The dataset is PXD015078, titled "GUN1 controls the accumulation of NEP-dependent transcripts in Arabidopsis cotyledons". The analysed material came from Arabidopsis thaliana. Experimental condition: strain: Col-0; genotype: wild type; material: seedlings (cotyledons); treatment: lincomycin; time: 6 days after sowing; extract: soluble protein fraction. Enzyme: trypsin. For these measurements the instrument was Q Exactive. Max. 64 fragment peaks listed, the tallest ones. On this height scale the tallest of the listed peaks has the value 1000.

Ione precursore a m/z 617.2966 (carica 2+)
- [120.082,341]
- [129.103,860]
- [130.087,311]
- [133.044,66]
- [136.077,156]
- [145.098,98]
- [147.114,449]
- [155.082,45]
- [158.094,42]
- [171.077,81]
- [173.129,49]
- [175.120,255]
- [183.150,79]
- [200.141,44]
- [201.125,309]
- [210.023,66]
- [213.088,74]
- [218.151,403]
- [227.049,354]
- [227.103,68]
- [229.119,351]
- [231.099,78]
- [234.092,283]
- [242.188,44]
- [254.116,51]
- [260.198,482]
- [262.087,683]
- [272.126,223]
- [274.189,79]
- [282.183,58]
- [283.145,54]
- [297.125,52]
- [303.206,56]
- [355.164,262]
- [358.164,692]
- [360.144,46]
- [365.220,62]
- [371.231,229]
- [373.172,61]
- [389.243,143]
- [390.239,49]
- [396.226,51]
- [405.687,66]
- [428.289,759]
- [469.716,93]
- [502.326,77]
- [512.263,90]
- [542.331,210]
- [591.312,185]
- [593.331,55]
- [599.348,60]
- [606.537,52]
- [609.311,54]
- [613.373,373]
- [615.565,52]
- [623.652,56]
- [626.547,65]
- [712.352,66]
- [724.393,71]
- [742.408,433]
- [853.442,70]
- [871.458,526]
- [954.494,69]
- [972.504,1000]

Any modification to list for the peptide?
Yes, record carbamidomethylation on C2.

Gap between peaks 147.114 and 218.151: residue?
A gap of 71.037 fits alanine (A), residue mass 71.037.

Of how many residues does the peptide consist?
11 residues long.

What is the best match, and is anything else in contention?
  TC(+57.02)TEEANPLAK | confident

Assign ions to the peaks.
972.504  y9+
129.103  y1-H2O+
428.289  y4+
262.087  b2+
871.458  y8+
147.114  y1+
742.408  y7+
218.151  y2+
613.373  y6+
130.087  y1-NH3+
201.125  y2-NH3+
234.092  a2+
542.331  y5+
231.099  TE internal
213.088  TE-H2O internal
853.442  y8-H2O+
954.494  y9-H2O+
133.044  imm(C(cam))
282.183  PLA internal
396.226  ANPL internal
360.144  TEE internal
200.141  y2-H2O+